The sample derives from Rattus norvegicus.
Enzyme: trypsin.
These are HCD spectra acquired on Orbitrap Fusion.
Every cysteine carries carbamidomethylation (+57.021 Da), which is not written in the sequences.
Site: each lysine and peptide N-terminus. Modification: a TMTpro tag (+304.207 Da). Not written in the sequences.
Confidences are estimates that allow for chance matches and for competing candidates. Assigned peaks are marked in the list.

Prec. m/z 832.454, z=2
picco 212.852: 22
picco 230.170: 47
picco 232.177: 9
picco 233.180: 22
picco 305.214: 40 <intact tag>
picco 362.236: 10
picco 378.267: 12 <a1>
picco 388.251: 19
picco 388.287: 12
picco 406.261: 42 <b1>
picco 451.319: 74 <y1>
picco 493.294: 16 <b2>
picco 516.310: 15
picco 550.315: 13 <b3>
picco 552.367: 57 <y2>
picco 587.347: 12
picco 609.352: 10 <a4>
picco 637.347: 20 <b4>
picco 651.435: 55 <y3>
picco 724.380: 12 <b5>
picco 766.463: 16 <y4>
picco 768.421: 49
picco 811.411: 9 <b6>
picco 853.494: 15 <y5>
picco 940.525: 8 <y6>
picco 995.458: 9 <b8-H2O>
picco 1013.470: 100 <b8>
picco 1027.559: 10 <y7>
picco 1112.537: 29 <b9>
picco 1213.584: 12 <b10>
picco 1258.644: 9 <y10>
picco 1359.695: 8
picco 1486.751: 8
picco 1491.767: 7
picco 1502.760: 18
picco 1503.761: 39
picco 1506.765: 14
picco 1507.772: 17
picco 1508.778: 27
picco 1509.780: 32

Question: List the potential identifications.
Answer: TSGSSSSDVTK
How sure: 0.99

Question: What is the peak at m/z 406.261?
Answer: Peak at m/z 406.261, assigned b1: the first residue (T), charge 1+.

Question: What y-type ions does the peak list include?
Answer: y1, y2, y3, y4, y5, y6, y7 and y10.

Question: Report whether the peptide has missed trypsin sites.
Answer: Missed sites: 0.